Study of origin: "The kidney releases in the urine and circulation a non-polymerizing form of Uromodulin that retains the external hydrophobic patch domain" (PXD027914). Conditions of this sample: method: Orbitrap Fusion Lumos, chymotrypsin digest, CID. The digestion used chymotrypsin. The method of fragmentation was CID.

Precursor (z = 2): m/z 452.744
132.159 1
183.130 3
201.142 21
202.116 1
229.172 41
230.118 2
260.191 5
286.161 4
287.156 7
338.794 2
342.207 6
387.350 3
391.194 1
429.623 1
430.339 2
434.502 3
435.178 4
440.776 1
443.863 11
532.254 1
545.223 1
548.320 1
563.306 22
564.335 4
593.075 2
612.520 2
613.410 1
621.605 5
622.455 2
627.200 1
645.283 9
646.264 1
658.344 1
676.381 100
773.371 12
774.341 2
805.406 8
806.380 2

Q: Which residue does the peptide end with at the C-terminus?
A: L/I (leucine or isoleucine).

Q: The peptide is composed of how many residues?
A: Peptide length = 8 residues.

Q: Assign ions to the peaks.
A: 676.381 = y6 | 563.306 = y5 | 773.371 = b7 | 645.283 = b6 | 805.406 = y7 | 342.207 = b3 | 260.191 = y2 | 658.344 = y6-H2O

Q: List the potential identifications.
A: VEIDGMKL
Posterior probability: 0.99

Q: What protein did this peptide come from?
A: Glutathione S-transferase A1 (GSTA1, P08263), residues 58 to 65 (shared; other genes: 4).

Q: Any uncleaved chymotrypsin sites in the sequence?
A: No.

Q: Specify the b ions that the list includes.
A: b3, b6 and b7.